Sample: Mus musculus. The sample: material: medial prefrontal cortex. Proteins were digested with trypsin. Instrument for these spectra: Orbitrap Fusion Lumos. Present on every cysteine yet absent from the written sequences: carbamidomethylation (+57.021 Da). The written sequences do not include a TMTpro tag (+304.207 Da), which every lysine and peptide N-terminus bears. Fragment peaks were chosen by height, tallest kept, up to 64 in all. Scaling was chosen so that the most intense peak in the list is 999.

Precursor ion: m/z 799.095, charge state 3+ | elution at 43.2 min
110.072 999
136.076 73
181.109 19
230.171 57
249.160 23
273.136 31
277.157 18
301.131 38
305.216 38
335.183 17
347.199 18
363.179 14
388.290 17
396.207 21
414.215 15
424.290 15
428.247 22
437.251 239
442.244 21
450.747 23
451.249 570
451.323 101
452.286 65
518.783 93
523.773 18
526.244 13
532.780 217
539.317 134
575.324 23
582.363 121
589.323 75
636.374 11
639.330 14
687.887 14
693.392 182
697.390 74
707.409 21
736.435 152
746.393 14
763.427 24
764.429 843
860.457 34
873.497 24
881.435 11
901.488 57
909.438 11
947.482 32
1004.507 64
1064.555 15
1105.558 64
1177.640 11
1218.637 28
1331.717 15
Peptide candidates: {"FSPGAHYLLTGSYDMK": 0.99}
Modified residues: only the fixed ones
Calculated monoisotopic mass: 2394.2539 Da
From protein: WD repeat-containing protein 47 (Wdr47, Q8CGF6)
Position in protein: 851-866
Protein's organism: Mus musculus
Neutral mass: 2394.263 Da
Stretches of unproven order: none
Ions assigned:
mz,ion
110.072,immonium H
136.076,immonium Y
249.160,YL-CO internal
273.136,HY-CO internal
277.157,YL internal
301.131,HY internal
305.216,cleaved tag
363.179,PGAH internal
414.215,HYL internal
424.290,a1+
442.244,b6-H2O++
451.249,b6++
451.323,y1+
452.286,b1+
523.773,b7-H2O++
526.244,PGAHY internal
532.780,b7++
539.317,b2+
582.363,y2+
589.323,b8++
636.374,b3+
639.330,PGAHYL internal
693.392,b4+
697.390,y3+
736.435,a5+
764.429,b5+
860.457,y4+
873.497,a6+
901.488,b6+
947.482,y5+
1004.507,y6+
1064.555,b7+
1105.558,y7+
1177.640,b8+
1218.637,y8+
1331.717,y9+